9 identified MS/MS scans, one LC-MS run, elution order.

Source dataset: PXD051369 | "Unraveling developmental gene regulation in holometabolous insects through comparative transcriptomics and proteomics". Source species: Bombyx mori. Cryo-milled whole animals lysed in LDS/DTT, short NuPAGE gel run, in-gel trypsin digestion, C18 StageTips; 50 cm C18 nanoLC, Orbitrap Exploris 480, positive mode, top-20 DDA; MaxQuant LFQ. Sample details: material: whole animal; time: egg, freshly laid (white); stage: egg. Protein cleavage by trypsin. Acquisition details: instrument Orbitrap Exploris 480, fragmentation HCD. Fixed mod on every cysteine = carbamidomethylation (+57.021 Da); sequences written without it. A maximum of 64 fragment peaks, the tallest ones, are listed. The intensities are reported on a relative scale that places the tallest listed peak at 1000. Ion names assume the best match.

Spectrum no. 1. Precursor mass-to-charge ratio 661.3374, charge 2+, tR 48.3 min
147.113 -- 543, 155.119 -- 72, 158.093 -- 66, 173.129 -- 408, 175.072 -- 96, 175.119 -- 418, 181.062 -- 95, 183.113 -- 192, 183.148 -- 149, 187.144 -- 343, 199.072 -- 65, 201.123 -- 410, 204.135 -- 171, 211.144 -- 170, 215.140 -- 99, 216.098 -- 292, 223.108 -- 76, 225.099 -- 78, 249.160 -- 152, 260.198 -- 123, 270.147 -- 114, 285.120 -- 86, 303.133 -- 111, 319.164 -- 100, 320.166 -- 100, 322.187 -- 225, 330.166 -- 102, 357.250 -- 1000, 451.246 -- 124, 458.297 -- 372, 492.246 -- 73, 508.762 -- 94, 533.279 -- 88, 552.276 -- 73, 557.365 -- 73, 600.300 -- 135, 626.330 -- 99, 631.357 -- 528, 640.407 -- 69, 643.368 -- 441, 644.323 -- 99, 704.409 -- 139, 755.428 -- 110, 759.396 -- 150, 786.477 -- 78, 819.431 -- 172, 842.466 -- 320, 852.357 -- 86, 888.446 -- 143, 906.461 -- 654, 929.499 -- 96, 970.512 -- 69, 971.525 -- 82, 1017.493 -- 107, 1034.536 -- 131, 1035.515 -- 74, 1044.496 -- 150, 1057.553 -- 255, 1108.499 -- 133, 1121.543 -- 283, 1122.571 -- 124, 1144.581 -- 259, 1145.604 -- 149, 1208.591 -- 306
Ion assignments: 147.113 [y_1] | 173.129 [a_2] | 175.072 [internal SS] | 183.113 [b_2-H2O] | 183.148 [internal PL-CO] | 201.123 [b_2] | 211.144 [internal PL] | 216.098 [internal SQ] | 260.198 [y_2] | 270.147 [b_3-H2O] | 357.250 [y_3] | 458.297 [y_4] | 508.762 [y_9-H2O^2] | 552.276 [y_10-H2O^2] | 557.365 [y_5] | 640.407 [y_6-CH4SO] | 704.409 [y_6] | 755.428 [y_7-CH4SO] | 819.431 [y_7] | 842.466 [y_8-CH4SO] | 888.446 [y_8-H2O] | 906.461 [y_8] | 1017.493 [y_9-NH3] | 1057.553 [y_10-CH4SO] | 1121.543 [y_10] | 1144.581 [y_11-CH4SO] | 1208.591 [y_11]
First choice: ISSQSDM[+15.9949]VTPLK
Probability correct: 0.99
Mods: oxidation on M7
Theoretical neutral mass: 1320.6595 Da
Backbone bonds with an ion: 10 of 11
Protein's organism: Bombyx mori

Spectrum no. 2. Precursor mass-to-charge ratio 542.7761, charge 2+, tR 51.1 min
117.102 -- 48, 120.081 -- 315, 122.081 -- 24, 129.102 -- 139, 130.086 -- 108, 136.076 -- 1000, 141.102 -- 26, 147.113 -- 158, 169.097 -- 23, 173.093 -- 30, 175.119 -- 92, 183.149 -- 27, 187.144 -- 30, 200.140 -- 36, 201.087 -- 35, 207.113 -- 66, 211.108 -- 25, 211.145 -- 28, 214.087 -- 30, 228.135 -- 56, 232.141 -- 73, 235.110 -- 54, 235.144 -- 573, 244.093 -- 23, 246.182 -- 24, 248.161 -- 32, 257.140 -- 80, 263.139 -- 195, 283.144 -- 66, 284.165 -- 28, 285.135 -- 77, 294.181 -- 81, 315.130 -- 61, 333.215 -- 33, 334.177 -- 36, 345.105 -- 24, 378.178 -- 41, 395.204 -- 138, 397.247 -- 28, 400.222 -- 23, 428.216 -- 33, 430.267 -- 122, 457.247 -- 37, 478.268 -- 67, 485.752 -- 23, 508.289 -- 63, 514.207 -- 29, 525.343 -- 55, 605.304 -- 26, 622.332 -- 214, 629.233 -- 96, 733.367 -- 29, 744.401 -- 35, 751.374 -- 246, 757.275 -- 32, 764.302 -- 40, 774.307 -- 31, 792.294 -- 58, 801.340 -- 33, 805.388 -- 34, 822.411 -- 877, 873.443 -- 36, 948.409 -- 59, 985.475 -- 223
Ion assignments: 136.076 [Imm-Y] | 173.093 [internal AE-CO] | 175.119 [y_1] | 200.140 [internal NI-CO] | 201.087 [internal AE] | 207.113 [internal YA-CO] | 228.135 [internal NI] | 232.141 [y_2] | 235.110 [internal YA] | 235.144 [a_2] | 244.093 [internal EN] | 263.139 [b_2] | 315.130 [internal AEN] | 334.177 [b_3] | 378.178 [y_3-NH3] | 395.204 [y_3] | 428.216 [internal AENI] | 508.289 [y_4] | 605.304 [y_5-NH3] | 622.332 [y_5] | 733.367 [y_6-H2O] | 751.374 [y_6] | 805.388 [y_7-NH3] | 822.411 [y_7] | 985.475 [y_8]
First choice: VYAENIYGR
Probability correct: 0.99
Mods: none
Theoretical neutral mass: 1083.5349 Da
Backbone bonds with an ion: 8 of 8
Likely interfering peptide: HFNDDYFK/2 at m/z 543.24, with 147.113 [y_1] | 285.135 [b_2] | 294.181 [y_2] | 457.247 [y_3] | 514.207 [b_4] | 629.233 [b_5] | 792.294 [b_6] | 801.340 [y_6] | 948.409 [y_7]

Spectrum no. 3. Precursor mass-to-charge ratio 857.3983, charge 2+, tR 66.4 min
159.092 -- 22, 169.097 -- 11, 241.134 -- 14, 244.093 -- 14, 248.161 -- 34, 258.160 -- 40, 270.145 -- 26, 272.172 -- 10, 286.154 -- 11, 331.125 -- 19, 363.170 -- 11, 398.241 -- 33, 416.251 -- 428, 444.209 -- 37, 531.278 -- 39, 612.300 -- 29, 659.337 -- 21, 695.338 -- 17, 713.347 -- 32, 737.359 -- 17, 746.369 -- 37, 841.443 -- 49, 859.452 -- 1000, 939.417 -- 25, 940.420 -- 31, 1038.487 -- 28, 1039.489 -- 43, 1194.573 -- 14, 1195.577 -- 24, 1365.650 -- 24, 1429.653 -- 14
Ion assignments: 159.092 [Imm-W] | 258.160 [a_2] | 272.172 [y_2] | 286.154 [b_2] | 737.359 [y_7] | 939.417 [y_9] | 1038.487 [y_10] | 1194.573 [y_12]
First choice: WVSM[+15.9949]GVVSDGSYGTPR
Probability correct: 0.90
Mods: oxidation on M4
Theoretical neutral mass: 1712.7828 Da
Backbone bonds with an ion: 6 of 15

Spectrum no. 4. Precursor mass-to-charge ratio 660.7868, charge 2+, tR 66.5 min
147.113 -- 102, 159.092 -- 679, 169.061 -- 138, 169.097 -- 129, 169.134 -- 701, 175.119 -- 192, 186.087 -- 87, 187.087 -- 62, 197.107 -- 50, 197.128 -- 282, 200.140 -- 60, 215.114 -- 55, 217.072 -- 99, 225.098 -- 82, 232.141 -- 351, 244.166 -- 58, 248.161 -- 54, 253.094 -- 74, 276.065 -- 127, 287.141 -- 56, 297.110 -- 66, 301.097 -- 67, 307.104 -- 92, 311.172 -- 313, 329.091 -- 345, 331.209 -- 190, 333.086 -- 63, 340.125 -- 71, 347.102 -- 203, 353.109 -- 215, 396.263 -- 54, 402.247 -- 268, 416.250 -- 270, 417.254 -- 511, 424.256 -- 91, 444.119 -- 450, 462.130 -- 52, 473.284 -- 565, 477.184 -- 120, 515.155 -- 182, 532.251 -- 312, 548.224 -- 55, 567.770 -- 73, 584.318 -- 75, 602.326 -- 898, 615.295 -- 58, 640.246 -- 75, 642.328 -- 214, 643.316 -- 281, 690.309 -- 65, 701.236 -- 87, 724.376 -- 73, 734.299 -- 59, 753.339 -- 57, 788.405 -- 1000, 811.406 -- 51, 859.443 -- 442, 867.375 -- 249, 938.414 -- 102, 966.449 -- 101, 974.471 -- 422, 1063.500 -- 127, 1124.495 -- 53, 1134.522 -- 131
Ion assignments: 159.092 [Imm-W] | 169.061 [b_2-H2O] | 175.119 [y_1] | 215.114 [y_2-NH3] | 232.141 [y_2] | 276.065 [internal CD] | 329.091 [b_3-H2O] | 331.209 [y_3] | 333.086 [internal GCD] | 347.102 [b_3] | 402.247 [y_4] | 444.119 [b_4-H2O] | 462.130 [b_4] | 473.284 [y_5] | 515.155 [b_5-H2O] | 584.318 [y_6-H2O] | 602.326 [y_6] | 701.236 [b_6-H2O] | 788.405 [y_7] | 859.443 [y_8] | 974.471 [y_9]
First choice: EGCDAWEAAVGR
Probability correct: 0.99
Mods: only the fixed ones
Theoretical neutral mass: 1319.5564 Da
Backbone bonds with an ion: 9 of 11

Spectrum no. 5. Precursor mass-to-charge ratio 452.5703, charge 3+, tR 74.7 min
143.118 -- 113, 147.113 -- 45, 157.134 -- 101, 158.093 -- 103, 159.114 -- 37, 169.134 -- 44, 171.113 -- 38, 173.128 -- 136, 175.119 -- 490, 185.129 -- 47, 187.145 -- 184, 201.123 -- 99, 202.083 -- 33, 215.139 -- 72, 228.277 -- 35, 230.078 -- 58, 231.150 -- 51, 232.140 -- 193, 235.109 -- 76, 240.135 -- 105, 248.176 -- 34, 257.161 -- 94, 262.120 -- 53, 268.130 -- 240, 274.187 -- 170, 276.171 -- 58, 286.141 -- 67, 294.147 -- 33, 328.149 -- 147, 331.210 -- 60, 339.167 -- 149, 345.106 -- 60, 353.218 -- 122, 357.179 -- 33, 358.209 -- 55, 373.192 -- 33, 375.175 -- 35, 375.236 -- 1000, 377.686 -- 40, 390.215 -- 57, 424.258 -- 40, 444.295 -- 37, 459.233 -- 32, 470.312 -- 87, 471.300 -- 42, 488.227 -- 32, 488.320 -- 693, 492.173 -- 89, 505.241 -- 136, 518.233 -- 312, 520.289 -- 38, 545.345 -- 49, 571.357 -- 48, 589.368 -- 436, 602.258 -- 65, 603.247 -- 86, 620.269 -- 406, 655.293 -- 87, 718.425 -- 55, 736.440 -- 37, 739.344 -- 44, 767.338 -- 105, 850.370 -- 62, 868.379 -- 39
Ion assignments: 158.093 [y_1-NH3] | 173.128 [internal TV-CO] | 175.119 [y_1] | 187.145 [internal TL-CO] | 201.123 [internal TV] | 202.083 [internal ND-CO] | 215.139 [internal TL] | 230.078 [internal ND] | 248.176 [a_2] | 257.161 [y_2-NH3] | 262.120 [internal FN] | 274.187 [y_2] | 276.171 [b_2] | 345.106 [internal NDD] | 358.209 [y_3-NH3] | 373.192 [b_3-NH3] | 375.236 [y_3] | 390.215 [b_3] | 470.312 [y_4-H2O] | 488.320 [y_4] | 492.173 [internal FNDD] | 505.241 [b_4] | 571.357 [y_5-H2O] | 589.368 [y_5] | 602.258 [b_5-H2O] | 603.247 [b_5-NH3] | 620.269 [b_5] | 718.425 [y_6-H2O] | 736.440 [y_6] | 739.344 [a_6] | 767.338 [b_6] | 850.370 [b_7-H2O] | 868.379 [b_7]
First choice: KFNDDFTLTVR
Probability correct: 0.99
Mods: none
Theoretical neutral mass: 1354.6881 Da
Backbone bonds with an ion: 9 of 10
Protein's organism: Bombyx mori

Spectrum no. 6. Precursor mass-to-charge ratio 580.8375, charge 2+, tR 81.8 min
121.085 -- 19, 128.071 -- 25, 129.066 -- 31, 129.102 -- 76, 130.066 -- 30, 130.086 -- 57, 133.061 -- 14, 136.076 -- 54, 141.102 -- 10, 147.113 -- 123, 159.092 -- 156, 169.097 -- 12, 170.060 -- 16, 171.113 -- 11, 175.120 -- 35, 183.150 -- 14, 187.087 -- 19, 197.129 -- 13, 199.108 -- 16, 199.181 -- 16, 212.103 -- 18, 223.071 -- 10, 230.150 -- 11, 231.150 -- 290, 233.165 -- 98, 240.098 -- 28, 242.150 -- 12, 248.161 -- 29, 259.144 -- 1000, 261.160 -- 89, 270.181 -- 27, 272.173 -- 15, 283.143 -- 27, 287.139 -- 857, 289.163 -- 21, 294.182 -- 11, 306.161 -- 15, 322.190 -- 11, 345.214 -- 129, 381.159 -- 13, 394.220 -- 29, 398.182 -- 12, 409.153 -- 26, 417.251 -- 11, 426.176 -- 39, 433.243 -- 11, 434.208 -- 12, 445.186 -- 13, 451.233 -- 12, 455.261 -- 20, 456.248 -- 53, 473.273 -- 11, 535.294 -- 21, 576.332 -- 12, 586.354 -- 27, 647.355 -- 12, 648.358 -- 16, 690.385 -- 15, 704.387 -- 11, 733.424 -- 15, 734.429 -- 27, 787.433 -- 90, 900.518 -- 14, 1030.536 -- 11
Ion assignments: 129.102 [y_1-H2O] | 130.086 [y_1-NH3] | 147.113 [y_1] | 230.150 [y_2-H2O] | 233.165 [a_2] | 248.161 [y_2] | 261.160 [b_2] | 394.220 [y_8^2] | 576.332 [y_6] | 690.385 [y_7] | 787.433 [y_8] | 900.518 [y_9]
First choice: FLIPNASVATK
Probability correct: 0.90
Mods: none
Theoretical neutral mass: 1159.6601 Da
Backbone bonds with an ion: 6 of 10
Protein's organism: Bombyx mori

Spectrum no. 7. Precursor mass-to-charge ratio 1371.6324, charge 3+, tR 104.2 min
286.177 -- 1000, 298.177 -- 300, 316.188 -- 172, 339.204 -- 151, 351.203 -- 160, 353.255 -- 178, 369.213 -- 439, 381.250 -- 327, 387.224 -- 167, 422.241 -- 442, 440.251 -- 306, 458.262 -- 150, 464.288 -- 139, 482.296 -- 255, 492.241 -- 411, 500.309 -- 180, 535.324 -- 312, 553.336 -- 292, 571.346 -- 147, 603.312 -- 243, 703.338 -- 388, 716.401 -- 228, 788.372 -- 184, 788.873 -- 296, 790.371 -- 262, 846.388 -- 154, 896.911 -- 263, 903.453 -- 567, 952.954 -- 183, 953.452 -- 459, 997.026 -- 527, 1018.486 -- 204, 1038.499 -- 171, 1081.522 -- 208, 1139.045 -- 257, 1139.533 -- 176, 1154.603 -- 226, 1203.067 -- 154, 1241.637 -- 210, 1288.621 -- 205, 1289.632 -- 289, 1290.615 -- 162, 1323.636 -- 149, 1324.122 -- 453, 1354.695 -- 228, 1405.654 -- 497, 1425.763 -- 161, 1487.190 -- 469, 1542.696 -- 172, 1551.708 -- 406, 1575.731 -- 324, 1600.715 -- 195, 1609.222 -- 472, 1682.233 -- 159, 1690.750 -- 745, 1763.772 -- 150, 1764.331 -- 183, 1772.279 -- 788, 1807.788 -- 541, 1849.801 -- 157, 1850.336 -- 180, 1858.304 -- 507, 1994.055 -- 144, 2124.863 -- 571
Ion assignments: 286.177 [b_3] | 298.177 [internal LSP] | 316.188 [internal TIT] | 381.250 [b_4-H2O] | 387.224 [internal TITA] | 482.296 [b_5-H2O] | 492.241 [y_4] | 500.309 [b_5] | 553.336 [b_6-H2O] | 571.346 [b_6] | 703.338 [y_6] | 716.401 [b_7-H2O] | 788.372 [y_14^2] | 788.873 [y_14^2 13C] | 790.371 [y_7] | 903.453 [y_8] | 952.954 [y_17^2] | 1018.486 [y_9] | 1081.522 [y_20^2] | 1288.621 [y_11] | 1289.632 [y_11 13C] | 1323.636 [y_24^2] | 1542.696 [y_27-NH3^2] | 1575.731 [y_14] | 1690.750 [y_15]
First choice: ALTITAYYDEYYNQQNSGILTDATDRNDLSPNSETR
Probability correct: 0.90
Mods: none
Theoretical neutral mass: 4111.8883 Da
Backbone bonds with an ion: 14 of 35

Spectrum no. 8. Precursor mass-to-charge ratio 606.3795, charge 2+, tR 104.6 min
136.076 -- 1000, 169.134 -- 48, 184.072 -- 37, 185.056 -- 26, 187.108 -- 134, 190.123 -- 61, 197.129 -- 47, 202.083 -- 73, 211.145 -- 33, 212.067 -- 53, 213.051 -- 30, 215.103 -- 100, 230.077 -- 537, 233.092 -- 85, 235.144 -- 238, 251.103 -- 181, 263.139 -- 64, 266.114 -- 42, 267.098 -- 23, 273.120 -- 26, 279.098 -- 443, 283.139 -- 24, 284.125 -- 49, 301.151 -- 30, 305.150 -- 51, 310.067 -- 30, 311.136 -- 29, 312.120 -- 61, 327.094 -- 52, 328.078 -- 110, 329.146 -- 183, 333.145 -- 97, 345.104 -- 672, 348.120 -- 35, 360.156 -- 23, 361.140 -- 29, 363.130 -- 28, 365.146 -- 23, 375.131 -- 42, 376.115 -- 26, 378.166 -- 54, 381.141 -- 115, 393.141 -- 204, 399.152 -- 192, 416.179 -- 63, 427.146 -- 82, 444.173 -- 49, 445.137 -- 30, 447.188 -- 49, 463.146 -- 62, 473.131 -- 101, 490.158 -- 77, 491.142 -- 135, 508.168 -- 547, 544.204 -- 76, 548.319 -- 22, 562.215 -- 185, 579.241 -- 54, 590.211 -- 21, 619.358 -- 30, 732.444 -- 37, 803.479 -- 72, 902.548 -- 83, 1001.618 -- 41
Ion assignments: 136.076 [Imm-Y] | 211.145 [b_2] | 548.319 [y_4] | 619.358 [y_5] | 732.444 [y_6] | 803.479 [y_7] | 902.548 [y_8] | 1001.618 [y_9]
First choice: IPVVALAPLYR
Probability correct: 0.99
Mods: none
Theoretical neutral mass: 1210.7438 Da
Backbone bonds with an ion: 6 of 10
Protein's organism: Bombyx mori

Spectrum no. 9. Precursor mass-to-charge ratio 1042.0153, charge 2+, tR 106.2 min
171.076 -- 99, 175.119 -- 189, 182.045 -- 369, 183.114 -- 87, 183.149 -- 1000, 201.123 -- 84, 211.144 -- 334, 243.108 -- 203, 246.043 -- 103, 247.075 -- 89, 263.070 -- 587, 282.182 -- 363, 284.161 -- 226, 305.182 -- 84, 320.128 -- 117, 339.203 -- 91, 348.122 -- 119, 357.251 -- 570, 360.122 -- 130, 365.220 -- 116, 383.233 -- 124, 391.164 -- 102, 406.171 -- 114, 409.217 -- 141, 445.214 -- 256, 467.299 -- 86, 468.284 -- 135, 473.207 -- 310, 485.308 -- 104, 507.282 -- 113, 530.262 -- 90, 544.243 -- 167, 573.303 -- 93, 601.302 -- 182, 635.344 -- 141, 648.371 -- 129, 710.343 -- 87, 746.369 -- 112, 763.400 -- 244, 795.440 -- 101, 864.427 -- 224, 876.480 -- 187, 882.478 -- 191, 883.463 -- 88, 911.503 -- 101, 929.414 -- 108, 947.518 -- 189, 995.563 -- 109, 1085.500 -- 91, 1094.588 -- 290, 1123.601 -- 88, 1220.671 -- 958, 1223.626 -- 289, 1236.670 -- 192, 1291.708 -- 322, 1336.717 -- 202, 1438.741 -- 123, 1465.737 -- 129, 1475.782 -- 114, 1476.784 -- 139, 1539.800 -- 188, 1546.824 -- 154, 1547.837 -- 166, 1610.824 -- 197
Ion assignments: 263.070 [b_2] | 282.182 [internal PIA] | 320.128 [internal ATM[+15.9949]] | 339.203 [internal QPL] | 357.251 [y_3] | 360.122 [b_3] | 391.164 [internal ATM[+15.9949]A] | 445.214 [a_4] | 467.299 [y_4-H2O] | 468.284 [y_4-NH3] | 473.207 [b_4] | 485.308 [y_4] | 530.262 [internal PIATM[+15.9949]] | 544.243 [b_5] | 573.303 [internal PGALSF] | 601.302 [internal PIATM[+15.9949]A] | 648.371 [y_5] | 795.440 [y_6] | 882.478 [y_7] | 995.563 [y_8] | 1220.671 [y_11] | 1291.708 [y_12] | 1438.741 [y_13] | 1475.782 [y_14-CH4SO] | 1476.784 [y_14-CH4SO 13C] | 1539.800 [y_14] | 1546.824 [y_15-CH4SO] | 1547.837 [y_15-CH4SO 13C] | 1610.824 [y_15]
First choice: DM[+15.9949]PIATM[+15.9949]APGALSFYQPLK
Probability correct: 0.99
Mods: oxidation on M2 and oxidation on M7
Theoretical neutral mass: 2082.0166 Da
Backbone bonds with an ion: 13 of 18